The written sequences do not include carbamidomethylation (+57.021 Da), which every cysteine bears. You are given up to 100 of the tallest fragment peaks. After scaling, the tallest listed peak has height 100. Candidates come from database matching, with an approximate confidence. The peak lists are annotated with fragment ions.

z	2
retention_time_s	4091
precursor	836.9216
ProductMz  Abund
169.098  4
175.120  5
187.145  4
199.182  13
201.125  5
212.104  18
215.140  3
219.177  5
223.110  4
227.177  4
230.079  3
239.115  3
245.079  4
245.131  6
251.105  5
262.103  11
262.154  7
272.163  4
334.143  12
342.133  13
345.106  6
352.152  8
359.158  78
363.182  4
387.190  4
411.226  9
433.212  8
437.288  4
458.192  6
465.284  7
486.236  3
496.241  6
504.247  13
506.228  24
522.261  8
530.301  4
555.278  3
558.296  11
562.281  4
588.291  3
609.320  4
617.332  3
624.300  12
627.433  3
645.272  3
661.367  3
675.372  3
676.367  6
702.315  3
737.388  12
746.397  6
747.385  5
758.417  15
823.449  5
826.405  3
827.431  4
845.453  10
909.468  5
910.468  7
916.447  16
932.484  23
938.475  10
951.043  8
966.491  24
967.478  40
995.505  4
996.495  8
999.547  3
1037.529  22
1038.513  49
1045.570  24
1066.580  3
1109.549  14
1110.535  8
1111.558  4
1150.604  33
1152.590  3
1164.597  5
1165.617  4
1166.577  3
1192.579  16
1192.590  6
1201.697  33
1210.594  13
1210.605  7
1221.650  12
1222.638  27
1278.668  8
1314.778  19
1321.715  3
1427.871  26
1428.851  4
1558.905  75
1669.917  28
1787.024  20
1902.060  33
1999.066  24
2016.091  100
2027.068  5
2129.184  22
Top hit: unidentified
Precursor neutral mass: 1671.829 Da

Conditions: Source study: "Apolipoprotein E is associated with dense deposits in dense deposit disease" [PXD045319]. The sample material stems from Homo sapiens. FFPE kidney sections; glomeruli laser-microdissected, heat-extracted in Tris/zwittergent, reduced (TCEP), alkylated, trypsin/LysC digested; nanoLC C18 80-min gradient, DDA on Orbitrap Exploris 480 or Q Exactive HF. The sample: material: laser-microdissected glomeruli (FFPE kidney biopsy); clinical group: dense deposit disease. Digest: trypsin.